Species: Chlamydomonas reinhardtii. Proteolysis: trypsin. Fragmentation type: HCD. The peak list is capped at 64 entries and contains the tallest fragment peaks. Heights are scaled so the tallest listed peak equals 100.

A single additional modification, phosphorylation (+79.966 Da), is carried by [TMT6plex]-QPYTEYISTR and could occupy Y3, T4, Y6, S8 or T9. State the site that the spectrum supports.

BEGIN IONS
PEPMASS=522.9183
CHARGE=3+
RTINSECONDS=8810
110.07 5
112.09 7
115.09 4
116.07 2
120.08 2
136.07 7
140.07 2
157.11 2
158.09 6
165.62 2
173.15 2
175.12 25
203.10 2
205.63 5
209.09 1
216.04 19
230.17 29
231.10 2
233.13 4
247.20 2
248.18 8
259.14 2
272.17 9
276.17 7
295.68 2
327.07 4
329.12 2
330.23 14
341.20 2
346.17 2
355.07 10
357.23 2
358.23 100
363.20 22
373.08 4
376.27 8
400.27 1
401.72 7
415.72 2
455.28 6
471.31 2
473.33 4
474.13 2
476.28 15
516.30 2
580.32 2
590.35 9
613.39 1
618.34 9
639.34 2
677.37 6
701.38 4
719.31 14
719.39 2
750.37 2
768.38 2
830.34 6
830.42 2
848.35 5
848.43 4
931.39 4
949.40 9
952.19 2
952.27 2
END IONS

The peptide is [TMT6plex]-QPYTEY[Phospho]ISTR, with the modification on Y6. Compatible with y5 at 719.31, y6 at 848.35 and b5 at 848.43: Y6. Not compatible: T4. Judged by y3 at 363.20 and y4 at 476.28, the fit is to Y6 and not to S8. There is a fit between b3 at 618.34, y5 at 719.31 and y7 at 949.40 and Y6, and none between b3 at 618.34, y5 at 719.31 and y7 at 949.40 and Y3.

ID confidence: secure, 99%
Peaks accounted for:
112.09 R-NH3 immonium
136.07 Y immonium
157.11 y1-H2O
158.09 y1-NH3
175.12 y1
203.10 internal TE-CO
216.04 Y(ph) immonium
230.17 intact tag
231.10 internal TE
259.14 y2-NH3
276.17 y2
330.23 a1
346.17 y3-NH3
355.07 internal EY[Phospho]-H2O
358.23 b1
363.20 y3
373.08 internal EY[Phospho]
455.28 b2
474.13 internal TEY[Phospho]
476.28 y4
590.35 a3
618.34 b3
701.38 b4-H2O
719.31 y5
719.39 b4
830.34 y6-H2O
830.42 b5-H2O
848.35 y6
848.43 b5
931.39 y7-H2O
949.40 y7